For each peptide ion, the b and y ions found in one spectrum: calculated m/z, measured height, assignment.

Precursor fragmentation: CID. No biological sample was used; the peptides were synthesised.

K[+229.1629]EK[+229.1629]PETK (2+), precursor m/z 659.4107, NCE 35
237.632 2 y4++
248.160 11 y2
377.203 35 y3
416.260 15 y5++
471.313 35 b4++
474.256 9 y4
480.782 9 y6++
487.308 90 b2
535.834 7 b5++
586.358 24 b6++
831.514 100 y5
844.566 15 b3
941.618 13 b4
960.556 54 y6
1070.661 16 b5

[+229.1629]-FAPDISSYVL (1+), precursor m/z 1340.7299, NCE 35
377.239 3 b1
448.276 16 b2
660.355 63 b4
773.440 23 b5
860.472 18 b6
893.461 6 y8
947.504 19 b7
964.499 5 y9
1110.567 55 b8
1209.635 100 b9

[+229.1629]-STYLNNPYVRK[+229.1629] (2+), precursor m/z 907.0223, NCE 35
317.202 11 b1
376.276 39 y1
418.250 18 b2
446.284 2 y5++
503.306 3 y6++
532.377 21 y2
560.327 7 y7++
581.313 43 b3
616.869 4 y8++
631.445 9 y3
694.397 41 b4
698.401 12 y9++
719.388 36 b10++
748.925 20 y10++
794.509 5 y4
808.440 49 b5
891.561 100 y5
922.483 65 b6
1005.604 37 y6
1019.536 5 b7
1119.647 58 y7
1182.599 13 b8
1232.731 36 y8
1281.668 23 b9
1395.795 28 y9
1437.769 32 b10
1496.842 21 y10

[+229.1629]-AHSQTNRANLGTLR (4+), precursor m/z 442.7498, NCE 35
175.119 6 y1
219.637 14 b2++
263.153 11 b3++
288.203 3 y2
301.207 19 b1
327.182 9 b4++
342.188 2 b7+++
365.867 3 b8+++
377.706 3 b5++
389.251 9 y3
403.881 12 b9+++
415.234 6 y11+++
446.272 19 y4
460.583 6 b11+++
489.931 2 y13+++
494.265 3 b12+++
507.794 17 y9++
525.298 6 b3
531.960 5 b13+++
558.318 100 y10++
559.356 23 y5
605.318 14 b9++
622.347 25 y11++
653.357 2 b4
665.863 22 y12++
673.399 3 y6
690.371 3 b11++
740.895 3 b12++
744.436 2 y7